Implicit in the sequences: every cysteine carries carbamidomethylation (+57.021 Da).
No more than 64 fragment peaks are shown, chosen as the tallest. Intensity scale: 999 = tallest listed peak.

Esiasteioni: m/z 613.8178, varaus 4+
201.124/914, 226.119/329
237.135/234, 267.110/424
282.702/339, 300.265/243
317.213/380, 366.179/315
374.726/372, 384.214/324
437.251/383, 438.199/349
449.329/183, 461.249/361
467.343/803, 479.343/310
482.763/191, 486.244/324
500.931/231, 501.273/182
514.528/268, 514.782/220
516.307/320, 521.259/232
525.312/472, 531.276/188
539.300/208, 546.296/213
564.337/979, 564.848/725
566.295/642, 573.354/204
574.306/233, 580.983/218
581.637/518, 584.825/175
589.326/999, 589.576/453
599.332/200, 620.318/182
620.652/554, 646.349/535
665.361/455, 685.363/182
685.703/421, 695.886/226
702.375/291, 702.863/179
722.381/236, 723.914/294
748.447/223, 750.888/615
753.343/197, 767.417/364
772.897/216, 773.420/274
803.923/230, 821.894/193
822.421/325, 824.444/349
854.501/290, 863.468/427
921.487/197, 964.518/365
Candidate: SLVHEVGK(+4.03)PPQDVTDDS(+79.97)PPSK(+4.03)K(+4.03)
Confidence in the match: 99%
Modified residues: a SILAC label on K8, phosphorylation on S17, a SILAC label on K21 and a SILAC label on K22 | Elemental formula: C102H155[2H]12N28O39P | Theoretical neutral mass: 2451.2436 Da | Backbone bonds with an ion: 11 of 21 | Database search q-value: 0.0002 | From protein: Msx2-interacting protein (SPEN, Q96T58) | Species: Homo sapiens
Peak annotations:
201.124/914 = b2, 226.119/329 = PQ internal
237.135/234 = VH internal, 267.110/424 = HE internal
282.702/339 = y5²⁺, 300.265/243 = unknown
317.213/380 = y6-H3PO4²⁺, 366.179/315 = VHE internal
374.726/372 = y7-H3PO4²⁺, 384.214/324 = unknown
437.251/383 = b4, 438.199/349 = PPQD internal
449.329/183 = y4-H2O, 461.249/361 = unknown
467.343/803 = y4, 479.343/310 = unknown
482.763/191 = y9-H3PO4²⁺, 486.244/324 = unknown
500.931/231 = unknown, 501.273/182 = unknown
514.528/268 = unknown, 514.782/220 = unknown
516.307/320 = unknown, 521.259/232 = unknown
525.312/472 = unknown, 531.276/188 = unknown
539.300/208 = unknown, 546.296/213 = unknown
564.337/979 = unknown, 564.848/725 = unknown
566.295/642 = b5, 573.354/204 = unknown
574.306/233 = unknown, 580.983/218 = unknown
581.637/518 = unknown, 584.825/175 = unknown
589.326/999 = precursor-H3PO4⁴⁺, 589.576/453 = precursor-H3PO4⁴⁺ isotope
599.332/200 = unknown, 620.318/182 = unknown
620.652/554 = unknown, 646.349/535 = b12²⁺
665.361/455 = b6, 685.363/182 = unknown
685.703/421 = unknown, 695.886/226 = b13²⁺
702.375/291 = y13-H3PO4²⁺, 702.863/179 = unknown
722.381/236 = b7, 723.914/294 = unknown
748.447/223 = y7-H3PO4, 750.888/615 = y14-H3PO4²⁺
753.343/197 = unknown, 767.417/364 = unknown
772.897/216 = unknown, 773.420/274 = unknown
803.923/230 = b15²⁺, 821.894/193 = unknown
822.421/325 = unknown, 824.444/349 = unknown
854.501/290 = b8, 863.468/427 = y8-H3PO4
921.487/197 = unknown, 964.518/365 = y9-H3PO4

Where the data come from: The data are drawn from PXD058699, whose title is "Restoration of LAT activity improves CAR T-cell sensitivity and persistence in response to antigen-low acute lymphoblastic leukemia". The sample analysed here came from Homo sapiens. Enzyme: trypsin. The fragmentation method was HCD, and the measurements were made on Q Exactive HF-X.